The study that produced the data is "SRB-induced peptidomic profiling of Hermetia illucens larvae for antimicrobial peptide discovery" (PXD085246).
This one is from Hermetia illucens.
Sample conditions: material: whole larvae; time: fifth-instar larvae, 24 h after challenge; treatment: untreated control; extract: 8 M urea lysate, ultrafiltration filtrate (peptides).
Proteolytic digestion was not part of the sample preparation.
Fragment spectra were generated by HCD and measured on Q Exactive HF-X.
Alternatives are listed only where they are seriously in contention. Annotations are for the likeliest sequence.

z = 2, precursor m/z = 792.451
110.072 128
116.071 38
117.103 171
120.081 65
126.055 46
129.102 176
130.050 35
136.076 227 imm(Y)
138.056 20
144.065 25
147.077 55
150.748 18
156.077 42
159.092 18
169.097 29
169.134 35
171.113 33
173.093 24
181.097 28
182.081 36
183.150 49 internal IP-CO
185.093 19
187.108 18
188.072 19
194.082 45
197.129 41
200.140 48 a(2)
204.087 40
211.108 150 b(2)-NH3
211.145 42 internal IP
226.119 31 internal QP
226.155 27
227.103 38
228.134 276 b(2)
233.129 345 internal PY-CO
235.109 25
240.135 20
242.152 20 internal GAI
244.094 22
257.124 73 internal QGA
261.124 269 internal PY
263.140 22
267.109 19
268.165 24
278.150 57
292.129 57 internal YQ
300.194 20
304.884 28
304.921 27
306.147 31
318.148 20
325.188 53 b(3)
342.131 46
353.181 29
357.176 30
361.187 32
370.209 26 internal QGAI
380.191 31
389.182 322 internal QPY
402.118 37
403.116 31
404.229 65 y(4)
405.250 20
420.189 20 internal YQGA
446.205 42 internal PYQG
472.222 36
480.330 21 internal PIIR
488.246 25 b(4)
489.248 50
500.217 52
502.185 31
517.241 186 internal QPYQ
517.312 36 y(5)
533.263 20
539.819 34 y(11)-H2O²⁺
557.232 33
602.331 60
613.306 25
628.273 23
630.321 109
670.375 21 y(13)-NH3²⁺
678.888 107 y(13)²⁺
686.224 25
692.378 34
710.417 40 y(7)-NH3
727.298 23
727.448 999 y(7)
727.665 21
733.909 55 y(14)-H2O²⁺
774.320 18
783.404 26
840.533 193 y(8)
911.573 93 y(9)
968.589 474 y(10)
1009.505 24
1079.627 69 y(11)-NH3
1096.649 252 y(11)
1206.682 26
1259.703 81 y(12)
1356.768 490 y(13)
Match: VQPYQGAIPIIRSAA
Reliability: 99%
Other contenders: none in contention
Mods: none; Chemical formula: C72H118N20O20; Theoretical neutral mass: 1582.8831 Da; Share of listed intensity explained: 68%; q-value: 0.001; Species: Hermetia illucens; Observed mass: 1582.887 Da; Order taken from the database: V1-Q2, P9-I10, R12-A15